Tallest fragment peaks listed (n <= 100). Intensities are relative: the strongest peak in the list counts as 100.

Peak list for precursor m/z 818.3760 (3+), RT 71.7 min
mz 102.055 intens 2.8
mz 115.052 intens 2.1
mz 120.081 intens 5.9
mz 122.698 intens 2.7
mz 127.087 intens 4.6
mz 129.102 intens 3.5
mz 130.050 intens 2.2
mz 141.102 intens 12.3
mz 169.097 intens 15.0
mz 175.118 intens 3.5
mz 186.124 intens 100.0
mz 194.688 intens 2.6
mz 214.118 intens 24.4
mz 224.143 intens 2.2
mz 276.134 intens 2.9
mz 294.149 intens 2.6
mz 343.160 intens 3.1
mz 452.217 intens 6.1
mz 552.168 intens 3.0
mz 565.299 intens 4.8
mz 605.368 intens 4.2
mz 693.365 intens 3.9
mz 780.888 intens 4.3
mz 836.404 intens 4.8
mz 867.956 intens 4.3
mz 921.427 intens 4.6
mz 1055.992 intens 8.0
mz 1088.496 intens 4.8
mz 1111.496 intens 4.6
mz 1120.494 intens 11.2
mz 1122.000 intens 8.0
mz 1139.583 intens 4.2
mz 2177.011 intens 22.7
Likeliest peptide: NVEDC[+57.0215]FQLLEEHM[+15.9949]VQISAM[+15.9949]K [90%]
PTMs: carbamidomethylation on C5, oxidation on M13 and oxidation on M19; Elemental formula: C103H165N27O36S3; Theoretical neutral mass: 2452.1073 Da; Matched intensity: 65%; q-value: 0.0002
Fragment matches:
m/z 102.055: imm(E)
m/z 120.081: imm(F)
m/z 129.102: y1-H2O
m/z 186.124: a2
m/z 214.118: b2
m/z 276.134: internal FQ
m/z 294.149: y2
m/z 343.160: b3
m/z 452.217: y4
m/z 565.299: y5
m/z 693.365: y6
m/z 780.888: y13++
m/z 836.404: y14-NH3++
m/z 1055.992: y17++
m/z 1111.496: y18-H2O++
m/z 1120.494: y18++

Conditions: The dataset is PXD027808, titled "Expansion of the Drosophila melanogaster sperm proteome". Taxonomy: Drosophila melanogaster. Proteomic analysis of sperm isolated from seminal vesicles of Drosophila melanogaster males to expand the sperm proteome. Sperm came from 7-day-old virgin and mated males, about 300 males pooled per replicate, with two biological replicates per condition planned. Cleaved with trypsin. The instrument used was Q Exactive.